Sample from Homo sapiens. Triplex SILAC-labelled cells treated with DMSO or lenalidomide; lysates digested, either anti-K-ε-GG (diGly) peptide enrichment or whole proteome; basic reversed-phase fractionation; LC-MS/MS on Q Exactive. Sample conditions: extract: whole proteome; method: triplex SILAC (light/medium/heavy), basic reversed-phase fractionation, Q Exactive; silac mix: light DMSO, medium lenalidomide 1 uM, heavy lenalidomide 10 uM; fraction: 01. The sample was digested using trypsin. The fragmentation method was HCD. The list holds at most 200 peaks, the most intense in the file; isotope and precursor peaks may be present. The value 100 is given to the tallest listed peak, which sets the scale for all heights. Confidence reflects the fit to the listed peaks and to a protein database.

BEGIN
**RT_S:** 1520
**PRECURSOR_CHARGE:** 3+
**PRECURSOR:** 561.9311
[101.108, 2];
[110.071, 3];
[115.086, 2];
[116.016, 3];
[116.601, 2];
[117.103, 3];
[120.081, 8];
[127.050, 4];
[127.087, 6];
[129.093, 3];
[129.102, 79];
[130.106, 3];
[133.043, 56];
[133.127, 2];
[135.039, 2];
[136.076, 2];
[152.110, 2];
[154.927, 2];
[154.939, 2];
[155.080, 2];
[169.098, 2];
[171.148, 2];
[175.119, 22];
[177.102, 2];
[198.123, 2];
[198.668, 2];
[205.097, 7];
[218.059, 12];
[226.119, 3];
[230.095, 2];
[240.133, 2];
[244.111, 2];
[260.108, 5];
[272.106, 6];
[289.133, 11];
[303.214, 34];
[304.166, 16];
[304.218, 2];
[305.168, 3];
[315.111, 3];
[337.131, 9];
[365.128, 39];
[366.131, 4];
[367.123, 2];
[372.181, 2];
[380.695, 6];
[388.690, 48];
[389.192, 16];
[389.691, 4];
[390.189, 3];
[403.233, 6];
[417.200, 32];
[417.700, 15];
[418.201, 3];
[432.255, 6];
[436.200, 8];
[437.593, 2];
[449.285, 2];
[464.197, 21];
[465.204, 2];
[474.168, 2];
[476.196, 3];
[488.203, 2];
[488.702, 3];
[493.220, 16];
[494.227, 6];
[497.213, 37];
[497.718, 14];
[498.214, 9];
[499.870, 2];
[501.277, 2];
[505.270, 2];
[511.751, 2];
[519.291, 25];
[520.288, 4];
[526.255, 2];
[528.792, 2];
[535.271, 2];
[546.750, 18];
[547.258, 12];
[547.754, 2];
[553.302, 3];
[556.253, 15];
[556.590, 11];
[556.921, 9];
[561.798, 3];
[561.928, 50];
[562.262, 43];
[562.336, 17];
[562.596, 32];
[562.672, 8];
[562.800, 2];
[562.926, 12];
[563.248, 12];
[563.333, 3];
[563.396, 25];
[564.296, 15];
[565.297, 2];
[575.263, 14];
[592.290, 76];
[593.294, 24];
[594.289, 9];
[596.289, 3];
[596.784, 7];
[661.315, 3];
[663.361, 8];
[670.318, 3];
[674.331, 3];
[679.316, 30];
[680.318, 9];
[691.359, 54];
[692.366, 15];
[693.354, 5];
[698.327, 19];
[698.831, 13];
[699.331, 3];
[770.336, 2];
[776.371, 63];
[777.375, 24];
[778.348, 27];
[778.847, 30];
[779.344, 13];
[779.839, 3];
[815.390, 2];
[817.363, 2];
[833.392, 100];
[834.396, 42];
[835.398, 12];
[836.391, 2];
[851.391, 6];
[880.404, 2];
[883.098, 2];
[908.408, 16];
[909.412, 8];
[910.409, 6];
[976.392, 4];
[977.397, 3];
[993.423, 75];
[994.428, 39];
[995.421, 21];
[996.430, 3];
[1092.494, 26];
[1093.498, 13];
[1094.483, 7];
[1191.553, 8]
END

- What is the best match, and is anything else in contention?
  KC[Carbamidomethyl]GFVVC[Carbamidomethyl]GPC[Carbamidomethyl]SEKR - 99%

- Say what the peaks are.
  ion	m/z
y(7)	833.392
b(5)	592.290
y(8)	993.423
y(6)	776.371
imm C(cam)	133.043
b(6)	691.359
parent³⁺	561.928
y(6)²⁺	388.690
parent³⁺ isotope	562.262
y(7) isotope	834.396
internal-C[Carbamidomethyl]GF	365.128
y(8) isotope	994.428
y(8)²⁺	497.213
y(2)	303.214
parent³⁺ 2nd isotope	562.596
y(7)²⁺	417.200
y(5)	679.316
y(13)²⁺ isotope	778.847
y(13)²⁺	778.348
y(9)	1092.494
y(4)	519.291
b(5) isotope	593.294
y(6) isotope	777.375
y(1)	175.119
internal-C[Carbamidomethyl]GFV	464.197
y(12)²⁺	698.327
y(9)²⁺	546.750
internal-GFV	304.166
y(6)²⁺ isotope	389.192
b(4)	493.220
b(8)	908.408
y(7)²⁺ isotope	417.700
a(5)	564.296
parent-NH3³⁺	556.253
b(6) isotope	692.366
b(5)-NH3	575.263
y(8)²⁺ isotope	497.718
y(13)²⁺ 2nd isotope	779.344
y(12)²⁺ isotope	698.831
y(9) isotope	1093.498
parent³⁺ 3rd isotope	562.926
y(7) 2nd isotope	835.398
internal-C[Carbamidomethyl]G	218.059
b(2)	289.133
parent-NH3³⁺ isotope	556.590
y(5) isotope	680.318
parent-NH3³⁺ 2nd isotope	556.921
a(6)	663.361
y(10)	1191.553
imm F	120.081
b(8) isotope	909.412
internal-GF	205.097
internal-GP-CO	127.087
y(3)	432.255
b(8) 2nd isotope	910.409
b(2)-NH3	272.106
internal-GFVV	403.233
b(4) isotope	494.227
b(7)	851.391
internal-VC[Carbamidomethyl]	260.108
y(8)-NH3	976.392
y(6)²⁺ 2nd isotope	389.691
internal-C[Carbamidomethyl]GF isotope	366.131
b(6)-NH3	674.331
b(4)-NH3	476.196
y(13)²⁺ 3rd isotope	779.839
y(5)-H2O	661.315
internal-GFV isotope	305.168
y(7)²⁺ 2nd isotope	418.201
y(10)²⁺	596.289
y(8)-NH3²⁺	488.702
y(8)-NH3 isotope	977.397
y(6)²⁺ 3rd isotope	390.189
y(12)²⁺ 2nd isotope	699.331
internal-C[Carbamidomethyl]GP	315.111
y(2) isotope	304.218
a(1)	101.108
y(7)-H2O	815.390
internal-C[Carbamidomethyl]GFV isotope	465.204
a(5) isotope	565.297
internal-GF-CO	177.102
internal-GP	155.080
y(4)-H2O	501.277
y(8)-H2O²⁺	488.203
y(2)²⁺	152.110
internal-PC[Carbamidomethyl]SE	474.168

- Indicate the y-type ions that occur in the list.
  y1, y2, y3, y4, y5, y6, y7, y8, y9, y10, y12 and y13.

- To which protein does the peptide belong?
  Pleckstrin homology domain-containing family F member 2 (PLEKHF2, Q9H8W4), residues 177 to 190.